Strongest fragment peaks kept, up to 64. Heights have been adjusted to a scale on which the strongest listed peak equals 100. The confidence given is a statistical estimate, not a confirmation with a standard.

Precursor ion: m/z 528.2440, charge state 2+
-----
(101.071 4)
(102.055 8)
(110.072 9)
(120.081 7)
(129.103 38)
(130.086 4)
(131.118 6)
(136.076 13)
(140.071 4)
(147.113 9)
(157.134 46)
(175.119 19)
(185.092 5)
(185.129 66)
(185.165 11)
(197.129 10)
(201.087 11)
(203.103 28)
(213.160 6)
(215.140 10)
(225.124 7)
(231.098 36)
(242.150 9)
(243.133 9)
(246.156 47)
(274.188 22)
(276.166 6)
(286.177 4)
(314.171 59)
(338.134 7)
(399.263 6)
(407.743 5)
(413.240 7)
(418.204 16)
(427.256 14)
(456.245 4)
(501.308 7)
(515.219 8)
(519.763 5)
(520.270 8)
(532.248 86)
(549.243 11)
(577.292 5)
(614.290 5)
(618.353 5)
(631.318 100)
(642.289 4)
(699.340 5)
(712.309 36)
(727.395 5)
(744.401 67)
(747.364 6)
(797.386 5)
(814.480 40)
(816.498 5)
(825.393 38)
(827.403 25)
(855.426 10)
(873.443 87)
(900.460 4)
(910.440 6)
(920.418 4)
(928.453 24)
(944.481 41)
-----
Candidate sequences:
1. TEIYC(+57.02)DVR, probability 99%
PTMs: carbamidomethylation on C5; Theoretical neutral mass: 1054.4753 Da; Matched intensity: 17%; Backbone bonds with an ion: 5 of 7; Taxon: Vibrio cholerae; Measured neutral mass: 1054.473 Da
Explained peaks:
-----
(101.071 4) ?
(102.055 8) immonium E
(110.072 9) ?
(120.081 7) ?
(129.103 38) ?
(130.086 4) ?
(131.118 6) ?
(136.076 13) immonium Y
(140.071 4) ?
(147.113 9) ?
(157.134 46) ?
(175.119 19) y1
(185.092 5) ?
(185.129 66) ?
(185.165 11) ?
(197.129 10) ?
(201.087 11) ?
(203.103 28) a2
(213.160 6) ?
(215.140 10) ?
(225.124 7) ?
(231.098 36) b2
(242.150 9) ?
(243.133 9) ?
(246.156 47) ?
(274.188 22) y2
(276.166 6) ?
(286.177 4) ?
(314.171 59) ?
(338.134 7) ?
(399.263 6) ?
(407.743 5) ?
(413.240 7) ?
(418.204 16) ?
(427.256 14) ?
(456.245 4) ?
(501.308 7) ?
(515.219 8) ?
(519.763 5) ?
(520.270 8) ?
(532.248 86) ?
(549.243 11) y4
(577.292 5) ?
(614.290 5) ?
(618.353 5) ?
(631.318 100) ?
(642.289 4) ?
(699.340 5) ?
(712.309 36) y5
(727.395 5) ?
(744.401 67) ?
(747.364 6) ?
(797.386 5) ?
(814.480 40) ?
(816.498 5) ?
(825.393 38) y6
(827.403 25) ?
(855.426 10) ?
(873.443 87) ?
(900.460 4) ?
(910.440 6) ?
(920.418 4) ?
(928.453 24) ?
(944.481 41) ?
-----

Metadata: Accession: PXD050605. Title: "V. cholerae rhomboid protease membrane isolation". Sampled organism(s): Vibrio cholerae O1 biovar El Tor str. N16961. Experimental condition: strain: N16961; material: membrane fraction; fraction: gel band 10. The digesting enzyme was trypsin. The mass spectrometer was Orbitrap Fusion Lumos.